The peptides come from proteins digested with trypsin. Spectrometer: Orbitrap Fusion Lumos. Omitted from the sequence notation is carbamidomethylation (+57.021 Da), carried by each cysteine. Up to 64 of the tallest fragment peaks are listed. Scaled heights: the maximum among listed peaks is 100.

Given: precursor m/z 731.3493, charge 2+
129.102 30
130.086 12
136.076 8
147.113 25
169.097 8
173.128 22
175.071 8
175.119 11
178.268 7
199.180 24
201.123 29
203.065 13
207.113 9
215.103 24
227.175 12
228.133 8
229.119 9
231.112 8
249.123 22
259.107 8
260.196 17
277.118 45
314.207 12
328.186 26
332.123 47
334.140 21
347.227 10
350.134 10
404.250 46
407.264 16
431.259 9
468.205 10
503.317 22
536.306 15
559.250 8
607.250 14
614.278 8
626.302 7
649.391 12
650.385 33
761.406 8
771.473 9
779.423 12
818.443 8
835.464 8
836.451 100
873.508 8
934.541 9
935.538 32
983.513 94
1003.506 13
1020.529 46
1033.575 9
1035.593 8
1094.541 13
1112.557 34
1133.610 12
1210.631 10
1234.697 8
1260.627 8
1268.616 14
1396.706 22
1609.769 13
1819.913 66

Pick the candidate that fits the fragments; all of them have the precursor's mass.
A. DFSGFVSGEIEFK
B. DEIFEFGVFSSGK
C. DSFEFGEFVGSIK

Which one? C, DSFEFGEFVGSIK. Tally of matched b and y ions: 4 for A, 1 for B and 12 for C.

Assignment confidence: confident
Marked peaks: y8 = 836.451, y9 = 983.513, b3-H2O = 332.123, y4 = 404.250, internal-FE = 277.118, y10 = 1112.557, y6 = 650.385, y1-H2O = 129.102, internal-SI = 201.123, y1 = 147.113, internal-FE-CO = 249.123, internal-SI-CO = 173.128, y5 = 503.317, internal-EFG = 334.140, y2 = 260.196, b2 = 203.065, y10-H2O = 1094.541, y7 = 779.423, y1-NH3 = 130.086, y3 = 347.227, b3 = 350.134, a2 = 175.071, internal-FE-H2O = 259.107, y8-H2O = 818.443
Another precursor seems to contribute: VDLLNQEIEFLK [z=2] - b2 = 215.103, b3 = 328.186, y3 = 407.264, y4 = 536.306, y5 = 649.391, y8 = 1020.529, y9 = 1133.610